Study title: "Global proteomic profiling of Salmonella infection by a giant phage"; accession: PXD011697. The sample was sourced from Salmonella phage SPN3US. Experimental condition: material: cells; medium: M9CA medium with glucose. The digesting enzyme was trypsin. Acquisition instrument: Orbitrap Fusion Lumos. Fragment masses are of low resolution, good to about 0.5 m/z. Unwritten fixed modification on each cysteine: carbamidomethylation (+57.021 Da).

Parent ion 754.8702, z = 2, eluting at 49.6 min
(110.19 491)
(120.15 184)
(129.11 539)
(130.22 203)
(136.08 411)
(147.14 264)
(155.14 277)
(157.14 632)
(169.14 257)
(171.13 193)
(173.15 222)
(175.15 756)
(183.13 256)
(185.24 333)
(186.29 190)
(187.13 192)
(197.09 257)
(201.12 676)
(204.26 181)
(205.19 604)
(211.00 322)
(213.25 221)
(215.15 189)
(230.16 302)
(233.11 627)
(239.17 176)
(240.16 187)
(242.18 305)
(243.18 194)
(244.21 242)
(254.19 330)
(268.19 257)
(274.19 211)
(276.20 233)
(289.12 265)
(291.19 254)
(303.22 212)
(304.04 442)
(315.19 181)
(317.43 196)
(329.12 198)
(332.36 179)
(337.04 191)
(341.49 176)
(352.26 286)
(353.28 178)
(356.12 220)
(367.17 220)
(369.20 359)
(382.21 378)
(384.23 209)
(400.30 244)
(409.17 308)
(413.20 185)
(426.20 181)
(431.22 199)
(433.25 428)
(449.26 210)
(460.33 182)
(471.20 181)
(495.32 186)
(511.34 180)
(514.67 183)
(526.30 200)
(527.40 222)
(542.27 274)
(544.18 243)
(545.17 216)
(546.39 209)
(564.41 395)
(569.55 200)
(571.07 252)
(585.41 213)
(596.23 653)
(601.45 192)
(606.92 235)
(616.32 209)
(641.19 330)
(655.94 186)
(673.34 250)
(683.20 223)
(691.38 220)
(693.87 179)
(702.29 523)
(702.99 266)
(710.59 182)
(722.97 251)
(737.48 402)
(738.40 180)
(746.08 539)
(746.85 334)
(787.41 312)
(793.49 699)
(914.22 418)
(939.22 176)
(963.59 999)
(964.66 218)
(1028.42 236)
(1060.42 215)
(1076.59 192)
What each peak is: {"y1": 147.14, "y2": 204.26, "y3": 291.19, "y5": 449.26, "y6": 564.41, "y8": 793.49, "y10": 963.59, "y11": 1076.59, "b2": 233.11, "b4": 433.25, "y1-H2O": 129.11, "y3-NH3": 274.19, "b2-H2O": 215.15, "b6-H2O": 585.41, "a2": 205.19, "a3": 276.20, "precursor-H2O^2": 746.08, "y10 13C": 964.66}
Top hit: TMAEIGITQDGTSGK (99%)
Chemical formula: C61H105N17O25S | Error: +4.7 ppm | Cleavages seen: 9 of 14